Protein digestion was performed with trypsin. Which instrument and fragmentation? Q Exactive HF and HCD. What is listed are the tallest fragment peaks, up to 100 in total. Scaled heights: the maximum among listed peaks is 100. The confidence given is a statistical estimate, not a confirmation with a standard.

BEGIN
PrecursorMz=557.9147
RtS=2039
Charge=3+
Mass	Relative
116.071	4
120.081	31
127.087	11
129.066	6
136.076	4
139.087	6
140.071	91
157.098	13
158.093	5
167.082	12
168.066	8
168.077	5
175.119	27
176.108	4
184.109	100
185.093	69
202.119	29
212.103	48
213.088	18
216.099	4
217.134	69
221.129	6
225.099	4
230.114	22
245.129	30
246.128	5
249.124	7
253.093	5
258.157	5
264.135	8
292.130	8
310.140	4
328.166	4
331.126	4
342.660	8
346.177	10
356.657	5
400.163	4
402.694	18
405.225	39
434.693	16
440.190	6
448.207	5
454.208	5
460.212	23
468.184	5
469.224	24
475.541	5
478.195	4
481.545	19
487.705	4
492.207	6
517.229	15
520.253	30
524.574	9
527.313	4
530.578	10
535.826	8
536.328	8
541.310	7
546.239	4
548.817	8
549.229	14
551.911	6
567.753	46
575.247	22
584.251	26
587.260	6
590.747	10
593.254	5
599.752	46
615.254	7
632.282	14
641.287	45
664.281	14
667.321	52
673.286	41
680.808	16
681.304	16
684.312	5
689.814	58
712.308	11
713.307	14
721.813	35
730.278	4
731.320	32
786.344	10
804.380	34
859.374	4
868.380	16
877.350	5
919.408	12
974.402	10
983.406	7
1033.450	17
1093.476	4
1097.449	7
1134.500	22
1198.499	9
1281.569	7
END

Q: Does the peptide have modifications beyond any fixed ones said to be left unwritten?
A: Yes. Mods: oxidation on M12.

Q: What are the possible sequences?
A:
1. QTPFTNDHFDFM(ox)R | 99%

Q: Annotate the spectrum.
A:
- 120.081: imm(F)
- 158.093: y1-NH3
- 175.119: y1
- 202.119: a2
- 212.103: b2-H2O
- 213.088: b2-NH3
- 230.114: b2
- 258.157: y2-CH4SO
- 310.140: b3-NH3
- 328.166: internal-TPF-H2O
- 331.126: internal-TND
- 346.177: internal-TPF
- 400.163: internal-DHF
- 402.694: y6-CH4SO^2+
- 405.225: y3-CH4SO
- 434.693: y6^2+
- 468.184: internal-TNDH
- 469.224: y3
- 478.195: internal-FTND
- 481.545: y11^3+
- 492.207: y7^2+
- 517.229: y8-CH4SO^2+
- 520.253: y4-CH4SO
- 549.229: y8^2+
- 551.911: parent-H2O^3+
- 567.753: y9-CH4SO^2+
- 575.247: internal-PFTND
- 584.251: y4
- 590.747: y9-H2O^2+
- 593.254: b10-H2O^2+
- 599.752: y9^2+
- 641.287: y10-CH4SO^2+
- 664.281: y10-H2O^2+
- 667.321: y5-CH4SO
- 673.286: y10^2+
- 689.814: y11-CH4SO^2+
- 712.308: internal-PFTNDH
- 713.307: y5-H2O
- 721.813: y11^2+
- 731.320: y5
- 786.344: b7-H2O
- 804.380: y6-CH4SO
- 868.380: y6
- 919.408: y7-CH4SO
- 983.406: y7
- 1033.450: y8-CH4SO
- 1097.449: y8
- 1134.500: y9-CH4SO
- 1198.499: y9
- 1281.569: y10-CH4SO